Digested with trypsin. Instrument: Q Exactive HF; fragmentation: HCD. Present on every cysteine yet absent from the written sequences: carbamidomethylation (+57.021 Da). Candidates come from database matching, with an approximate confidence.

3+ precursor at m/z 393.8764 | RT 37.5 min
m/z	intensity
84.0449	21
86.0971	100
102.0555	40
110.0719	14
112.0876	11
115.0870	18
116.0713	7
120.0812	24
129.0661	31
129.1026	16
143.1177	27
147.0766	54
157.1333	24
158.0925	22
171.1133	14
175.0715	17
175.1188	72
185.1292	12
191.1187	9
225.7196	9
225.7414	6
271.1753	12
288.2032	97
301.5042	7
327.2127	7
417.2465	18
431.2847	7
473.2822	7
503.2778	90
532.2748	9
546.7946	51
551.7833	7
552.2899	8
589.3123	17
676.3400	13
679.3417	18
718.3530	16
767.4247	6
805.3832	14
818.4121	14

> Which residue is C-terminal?
Arginine, symbol R.

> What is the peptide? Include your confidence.
SSGLRFDELR - firm, 99%

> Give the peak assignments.
84.0449 [Imm-E-H2O], 86.0971 [Imm-L/I], 102.0555 [Imm-E], 112.0876 [Imm-R-NH3], 120.0812 [Imm-F], 143.1177 [GL-CO internal], 147.0766 [a2], 158.0925 [y1-NH3], 171.1133 [GL internal], 175.0715 [b2], 175.1188 [y1], 271.1753 [y2-NH3], 288.2032 [y2], 327.2127 [GLR internal], 417.2465 [y3], 503.2778 [y8++], 532.2748 [y4], 546.7946 [y9++], 679.3417 [y5], 818.4121 [y6-NH3]

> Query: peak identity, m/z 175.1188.
It is y1 at m/z 175.1188: the last residue (R), charge 1+.

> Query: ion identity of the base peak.
mz=86.0971; ion=Imm-L/I; description=the immonium ion of leucine or isoleucine

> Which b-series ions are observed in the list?
b2.